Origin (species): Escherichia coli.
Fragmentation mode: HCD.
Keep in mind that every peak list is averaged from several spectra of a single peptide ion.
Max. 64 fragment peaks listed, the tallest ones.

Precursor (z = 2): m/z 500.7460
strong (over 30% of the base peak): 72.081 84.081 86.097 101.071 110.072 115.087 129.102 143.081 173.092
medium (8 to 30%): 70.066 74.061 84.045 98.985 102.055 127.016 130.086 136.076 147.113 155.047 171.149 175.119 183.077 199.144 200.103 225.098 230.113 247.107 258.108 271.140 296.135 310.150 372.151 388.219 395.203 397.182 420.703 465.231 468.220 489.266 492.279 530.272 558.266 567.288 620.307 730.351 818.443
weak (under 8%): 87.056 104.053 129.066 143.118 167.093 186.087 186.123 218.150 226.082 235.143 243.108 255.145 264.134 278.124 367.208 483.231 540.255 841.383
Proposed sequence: AAQYVASHPG (99%)
Chemical formula: C44H65N13O14
Theoretical neutral mass: 999.4774 Da
Cleavages seen: 8 of 9
From protein: Alkyl hydroperoxide reductase C (ahpC, P0AE08)
Position in protein: 154-163
Species: Escherichia coli
Fragment ions: 173.09: y2; 310.15: y3; 397.18: y4; 468.22: y5; 567.29: y6; 730.35: y7; 465.23: y9(2+); 143.08: b2; 271.14: b3; 841.38: y8-17; 420.70: y8-18(2+); 115.09: a2; 278.12: ASH-18 internal; 296.14: ASH internal; 395.20: VASH internal; 70.07: immonium P; 72.08: immonium V; 84.05: immonium Q-17; 101.07: immonium Q; 110.07: immonium H; 136.08: immonium Y